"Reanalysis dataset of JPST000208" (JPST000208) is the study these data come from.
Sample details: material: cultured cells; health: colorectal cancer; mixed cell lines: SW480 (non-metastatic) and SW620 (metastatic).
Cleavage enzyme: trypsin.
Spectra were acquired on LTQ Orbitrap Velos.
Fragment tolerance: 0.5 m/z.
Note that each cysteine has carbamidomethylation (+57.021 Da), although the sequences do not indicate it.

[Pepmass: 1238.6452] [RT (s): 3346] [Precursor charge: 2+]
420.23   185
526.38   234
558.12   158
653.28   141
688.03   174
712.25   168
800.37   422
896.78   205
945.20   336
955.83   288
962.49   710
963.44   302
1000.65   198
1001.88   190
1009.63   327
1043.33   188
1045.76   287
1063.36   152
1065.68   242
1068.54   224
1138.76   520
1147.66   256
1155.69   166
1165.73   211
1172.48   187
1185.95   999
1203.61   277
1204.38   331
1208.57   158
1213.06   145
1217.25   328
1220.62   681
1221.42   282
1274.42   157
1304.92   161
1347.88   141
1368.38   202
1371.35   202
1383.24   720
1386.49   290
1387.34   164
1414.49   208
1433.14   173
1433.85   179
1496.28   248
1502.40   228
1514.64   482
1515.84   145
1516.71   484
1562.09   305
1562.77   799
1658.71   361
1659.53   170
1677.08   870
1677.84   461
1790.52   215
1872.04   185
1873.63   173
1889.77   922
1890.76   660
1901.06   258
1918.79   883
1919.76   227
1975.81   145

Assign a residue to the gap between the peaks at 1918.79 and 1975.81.
For a gap of 57.02, the match is glycine (G), with residue mass 57.02.

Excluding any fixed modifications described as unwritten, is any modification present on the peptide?
Negative.

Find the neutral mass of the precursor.
The expression (m/z − 1.00728) × 2 evaluates to 2475.276 Da.

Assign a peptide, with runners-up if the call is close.
VTEEKPYDKITQEDIEGILQK
Probability: 90%

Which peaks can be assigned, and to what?
y5 at 558.12 | y7 at 800.37 | y10 at 1172.48 | y12 at 1386.49 | y13 at 1514.64 | y15 2+ at 896.78 | y16 at 1889.77 | y17 2+ at 1009.63 | y19 2+ at 1138.76 | b8 at 962.49 | b10 at 1203.61 | b16 at 1918.79 | b17 at 1975.81 | b20 2+ at 1165.73 | y17-H2O 2+ at 1000.65 | b12-H2O at 1414.49 | b14-H2O at 1658.71 | b8-NH3 or y16 2+ at 945.20 | b8 13C at 963.44 | y12 13C at 1387.34 | y13 13C at 1515.84 | b14-H2O 13C at 1659.53 | y16 13C at 1890.76 | b16 13C at 1919.76

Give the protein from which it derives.
Pseudouridylate synthase TRUB1 (TRUB1, Q8WWH5), residues 168 to 188.

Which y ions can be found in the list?
y5, y7, y10, y12, y13, y15, y16, y17 and y19.

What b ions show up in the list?
b8, b10, b16, b17 and b20.